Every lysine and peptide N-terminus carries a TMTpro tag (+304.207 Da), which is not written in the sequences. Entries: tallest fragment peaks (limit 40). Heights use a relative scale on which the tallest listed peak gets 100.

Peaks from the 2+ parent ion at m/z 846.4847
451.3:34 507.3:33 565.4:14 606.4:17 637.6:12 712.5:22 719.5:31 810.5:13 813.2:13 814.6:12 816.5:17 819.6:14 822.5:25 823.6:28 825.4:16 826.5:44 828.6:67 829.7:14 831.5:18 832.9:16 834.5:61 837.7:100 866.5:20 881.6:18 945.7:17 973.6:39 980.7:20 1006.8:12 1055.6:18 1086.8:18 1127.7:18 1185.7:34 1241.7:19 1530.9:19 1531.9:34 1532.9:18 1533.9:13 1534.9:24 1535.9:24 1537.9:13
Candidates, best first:
1. SDVLFNFNK [99%]
PTMs: only the fixed ones
Elemental formula: C66[13C]14H124N14[15N]4O21
Calculated mass: 1690.9540 Da
Bond coverage: 7 of 8
Precursor neutral mass: 1690.955 Da
Peak annotations:
- y1, 451.3
- b2, 507.3
- y2, 565.4
- b3, 606.4
- y3, 712.5
- b4, 719.5
- y4, 826.5
- parent-H2O²⁺, 837.7
- b5, 866.5
- y5, 973.6
- b6, 980.7
- y6, 1086.8
- b7, 1127.7
- y7, 1185.7
- b8, 1241.7

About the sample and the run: Enzymatic digestion was performed using trypsin. Recorded with CID fragmentation (instrument: Orbitrap Fusion Lumos). MS2 resolution: low (0.5 m/z tolerance).